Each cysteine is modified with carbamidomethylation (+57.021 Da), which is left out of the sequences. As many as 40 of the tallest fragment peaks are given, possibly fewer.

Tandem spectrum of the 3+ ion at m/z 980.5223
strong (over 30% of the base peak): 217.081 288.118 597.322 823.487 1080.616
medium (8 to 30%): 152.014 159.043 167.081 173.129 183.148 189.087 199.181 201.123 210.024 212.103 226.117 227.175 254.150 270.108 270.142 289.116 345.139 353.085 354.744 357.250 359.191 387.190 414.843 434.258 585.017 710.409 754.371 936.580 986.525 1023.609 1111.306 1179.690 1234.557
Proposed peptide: SEAVGMSNQTDLLALGTAVGSILLYSTVK selected as M+1
Est. probability: 90%
Alternatives: none
Modified residues: none
Theoretical neutral mass: 2937.5369 Da
Explained intensity: 67%
Backbone bonds with an ion: 11 of 28
Species: Homo sapiens
Measured neutral mass: 2938.545 Da (M+1 peak)
Marked peaks:
434.258 → y4
597.322 → y5 +Y
710.409 → y6 +L
823.487 → y7 +L
936.580 → y8 +I
1023.609 → y9 +S
1080.616 → y10 +G
1179.690 → y11 +V
217.081 → b2 +SE
288.118 → b3 +A
387.190 → b4 +V
270.108 → b3-H2O
189.087 → a2
359.191 → a4
173.129 → SI-CO internal
199.181 → LL-CO internal
201.123 → SI internal
227.175 → LL internal
345.139 → QTD internal

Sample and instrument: This sample is of Homo sapiens origin. Sample conditions: strain: HEK-293; material: cells. The protease here was trypsin. Fragment ions were generated by HCD.